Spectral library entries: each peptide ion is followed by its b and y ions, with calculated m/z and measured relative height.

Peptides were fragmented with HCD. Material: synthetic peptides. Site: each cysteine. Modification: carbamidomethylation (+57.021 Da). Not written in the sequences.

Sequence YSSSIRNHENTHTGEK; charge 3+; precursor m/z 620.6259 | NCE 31
147.113 6% (y1)
251.103 15% (b2)
333.177 7% (y3)
434.225 13% (y4)
473.230 4% (b8^2)
537.752 10% (b9^2)
538.251 3% (b5)
571.283 6% (y5)
583.763 2% (y10^2)
594.773 5% (b10^2)
661.813 4% (y11^2)
672.331 5% (y6)
713.827 2% (b12^2)
718.355 7% (y12^2)
761.871 19% (y13^2)
764.350 2% (b13^2)
786.374 15% (y7)
792.861 2% (b14^2)
805.388 93% (y14^2)
808.395 3% (b7)
848.904 100% (y15^2)
857.382 12% (b15^2)
915.417 7% (y8)
945.454 3% (b8)
1289.587 1% (b11)

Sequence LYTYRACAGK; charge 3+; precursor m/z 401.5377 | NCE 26
147.113 7% (y1)
204.134 7% (y2)
275.171 3% (y3)
277.155 7% (b2)
413.205 10% (y7^2)
463.729 100% (y8^2)
464.721 7% (b7^2)
506.239 2% (y5)
545.261 60% (y9^2)
662.340 1% (y6)
825.404 3% (y7)
926.451 2% (y8)

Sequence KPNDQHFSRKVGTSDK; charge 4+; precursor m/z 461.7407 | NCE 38
147.113 100% (y1)
226.155 96% (b2)
262.140 17% (y2)
349.172 17% (y3)
489.272 16% (y9^2)
507.241 24% (y5)
562.807 27% (y10^2)
572.620 24% (y15^3)
606.309 13% (y6)
631.336 24% (y11^2)
695.365 11% (y12^2)
752.879 16% (y13^2)
809.900 24% (y14^2)

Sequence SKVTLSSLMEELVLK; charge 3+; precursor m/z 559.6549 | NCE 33
147.113 21% (y1)
216.134 11% (b2)
260.197 35% (y2)
308.687 1% (b6^2)
315.203 6% (b3)
359.265 22% (y3)
416.250 10% (b4)
431.241 12% (y7^2)
472.349 20% (y4)
529.334 14% (b5)
601.392 34% (y5)
616.366 9% (b6)
703.398 39% (b7)
730.435 100% (y6)
816.483 27% (b8)
861.475 93% (y7)
947.523 2% (b9)
974.559 7% (y8)
1061.591 5% (y9)
1076.566 2% (b10)
1148.623 2% (y10)
1205.608 4% (b11)

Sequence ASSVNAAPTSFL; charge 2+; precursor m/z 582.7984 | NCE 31
132.102 55% (y1)
159.076 9% (b2)
246.108 5% (b3)
279.170 61% (y2)
345.177 5% (b4)
366.202 9% (y3)
459.220 8% (b5)
530.257 32% (b6)
564.303 100% (y5)
601.294 47% (b7)
635.340 27% (y6)
799.394 7% (b9)
886.427 16% (b10)

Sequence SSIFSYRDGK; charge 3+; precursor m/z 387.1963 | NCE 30
147.113 19% (y1)
175.071 20% (b2)
204.134 30% (y2)
319.161 4% (y3)
319.666 1% (y5^2)
363.182 22% (y6^2)
436.717 57% (y7^2)
475.262 4% (y4)
493.259 8% (y8^2)
536.775 4% (y9^2)
638.326 27% (y5)
725.358 100% (y6)
872.426 61% (y7)

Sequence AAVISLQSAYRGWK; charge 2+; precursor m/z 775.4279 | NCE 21
147.113 43% (y1)
242.150 62% (b3)
355.234 28% (b4)
390.214 40% (y3)
442.266 16% (b5)
555.350 18% (b6)
598.315 29% (y10^2)
654.857 68% (y11^2)
683.409 14% (b7)
704.391 23% (y12^2)
709.378 26% (y5)
780.415 23% (y6)
867.447 71% (y7)
995.506 92% (y8)
1108.590 17% (y9)
1195.622 100% (y10)
1403.743 24% (b13)

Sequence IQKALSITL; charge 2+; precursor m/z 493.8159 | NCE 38
132.102 72% (y1)
233.150 100% (y2)
242.150 34% (b2)
370.245 7% (b3)
441.282 19% (b4)
554.366 7% (b5)
641.398 23% (b6)
745.482 10% (y7)
754.482 5% (b7)
855.530 2% (b8)

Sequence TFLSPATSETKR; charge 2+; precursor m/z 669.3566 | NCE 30
175.119 10% (y1)
249.123 67% (b2)
362.207 20% (b3)
404.262 3% (y3)
445.241 30% (y8^2)
449.239 9% (b4)
488.757 25% (y9^2)
545.299 16% (y10^2)
546.292 3% (b5)
618.833 2% (y11^2)
620.336 4% (y5)
721.384 8% (y6)
792.421 7% (y7)
889.474 100% (y8)
976.506 55% (y9)
1089.590 26% (y10)

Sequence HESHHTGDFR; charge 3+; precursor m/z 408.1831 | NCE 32
175.119 45% (y1)
267.109 18% (b2)
322.187 100% (y2)
354.141 17% (b3)
491.200 11% (b4)
494.236 12% (y4)
595.283 17% (y5)
732.342 11% (y6)